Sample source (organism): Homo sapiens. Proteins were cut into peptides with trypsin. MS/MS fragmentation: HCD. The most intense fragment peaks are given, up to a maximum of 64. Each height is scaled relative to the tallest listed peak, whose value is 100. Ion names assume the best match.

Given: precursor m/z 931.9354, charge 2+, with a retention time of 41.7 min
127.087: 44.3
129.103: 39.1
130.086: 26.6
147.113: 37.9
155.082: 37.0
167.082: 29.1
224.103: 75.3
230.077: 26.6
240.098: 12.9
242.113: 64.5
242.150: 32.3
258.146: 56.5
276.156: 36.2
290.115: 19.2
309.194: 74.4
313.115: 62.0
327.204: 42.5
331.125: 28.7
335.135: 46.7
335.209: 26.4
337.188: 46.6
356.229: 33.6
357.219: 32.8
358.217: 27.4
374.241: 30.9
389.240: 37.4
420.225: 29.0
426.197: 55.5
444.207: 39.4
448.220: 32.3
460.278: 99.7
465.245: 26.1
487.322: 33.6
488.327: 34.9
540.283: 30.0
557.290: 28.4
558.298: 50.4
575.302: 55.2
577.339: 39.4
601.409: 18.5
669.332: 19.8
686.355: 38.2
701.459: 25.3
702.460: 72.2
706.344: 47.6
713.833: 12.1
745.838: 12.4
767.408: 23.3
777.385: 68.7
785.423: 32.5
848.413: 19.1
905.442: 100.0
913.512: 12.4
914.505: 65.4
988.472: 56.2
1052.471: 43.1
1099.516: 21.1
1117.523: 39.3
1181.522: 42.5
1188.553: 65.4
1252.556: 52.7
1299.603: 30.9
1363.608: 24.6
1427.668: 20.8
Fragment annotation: 147.113 y1; 276.156 y2; 389.240 y3; 460.278 y4; 575.302 y5; 706.344 y6; 777.385 y7; 848.413 y8; 905.442 y9; 1052.471 y10; 1181.522 y11; 1252.556 y12; 155.082 b2; 242.113 b3; 129.103 y1-H2O; 130.086 y1-NH3; 258.146 y2-H2O; 557.290 y5-H2O; 988.472 y10-CH4SO; 1117.523 y11-CH4SO; 1188.553 y12-CH4SO; 745.838 y14-H2O++; 224.103 b3-H2O; 337.188 b4-H2O; 465.245 b5-H2O; 127.087 a2; 242.150 int IQ
Hits:
1. GPSIQQAEM(ox)GAAMDALEK (0.99)
PTMs: oxidation on M9
Chemical formula: C76H127N21O29S2
Intensity explained: 51%
Cleavages seen: 14 of 17
Protein: Ribonuclease 3 (DROSHA, Q9NRR4)
Protein positions: 1314-1331
Protein's organism: Homo sapiens
Observed mass: 1861.856 Da
Residues the ladder does not order: G1-P2, I4-Q6